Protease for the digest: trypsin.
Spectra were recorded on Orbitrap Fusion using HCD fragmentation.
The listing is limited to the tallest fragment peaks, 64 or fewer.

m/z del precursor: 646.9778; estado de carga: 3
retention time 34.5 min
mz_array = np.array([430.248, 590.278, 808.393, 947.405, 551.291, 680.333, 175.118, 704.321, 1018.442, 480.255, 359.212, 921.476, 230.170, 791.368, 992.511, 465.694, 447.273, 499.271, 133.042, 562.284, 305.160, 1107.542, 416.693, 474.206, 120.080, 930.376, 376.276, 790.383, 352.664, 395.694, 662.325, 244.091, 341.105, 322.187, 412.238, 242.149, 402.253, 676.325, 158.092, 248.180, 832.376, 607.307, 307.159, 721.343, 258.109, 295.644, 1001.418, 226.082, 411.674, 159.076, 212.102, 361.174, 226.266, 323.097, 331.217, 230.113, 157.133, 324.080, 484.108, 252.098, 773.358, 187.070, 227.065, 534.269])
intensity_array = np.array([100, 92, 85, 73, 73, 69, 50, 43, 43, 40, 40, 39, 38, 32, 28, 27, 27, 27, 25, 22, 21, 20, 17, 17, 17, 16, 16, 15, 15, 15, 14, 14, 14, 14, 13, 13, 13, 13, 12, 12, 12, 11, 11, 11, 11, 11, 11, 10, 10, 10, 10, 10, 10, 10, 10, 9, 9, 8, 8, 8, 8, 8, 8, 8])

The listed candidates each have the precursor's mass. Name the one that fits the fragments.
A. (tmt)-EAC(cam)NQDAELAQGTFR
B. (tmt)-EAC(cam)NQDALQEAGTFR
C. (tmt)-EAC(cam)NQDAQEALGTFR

Answer: B
Tally of matched b and y ions: 13 for A, 16 for B and 13 for C.

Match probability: 0.99
Peaks accounted for: 120.080: Imm-F, 133.042: Imm-C(cam), 158.092: y1-NH3, 159.076: internal GT, 175.118: y1, 187.070: internal DA, 212.102: internal AGT-H2O, 230.113: internal AGT, 230.170: intact tag, 242.149: internal LQ, 244.091: internal QD, 258.109: internal QE, 305.160: y2-NH3, 322.187: y2, 331.217: a1, 359.212: b1, 395.694: y7-H2O²⁺, 402.253: a2, 412.238: b2-H2O, 430.248: b2, 480.255: y4, 534.269: y5-NH3, 551.291: y5, 562.284: a3, 590.278: b3, 662.325: y6-H2O, 676.325: a4, 680.333: y6, 704.321: b4, 790.383: y7-H2O, 791.368: y7-NH3, 808.393: y7, 832.376: b5, 921.476: y8, 930.376: b6-NH3, 947.405: b6, 992.511: y9, 1001.418: b7-NH3, 1018.442: b7, 1107.542: y10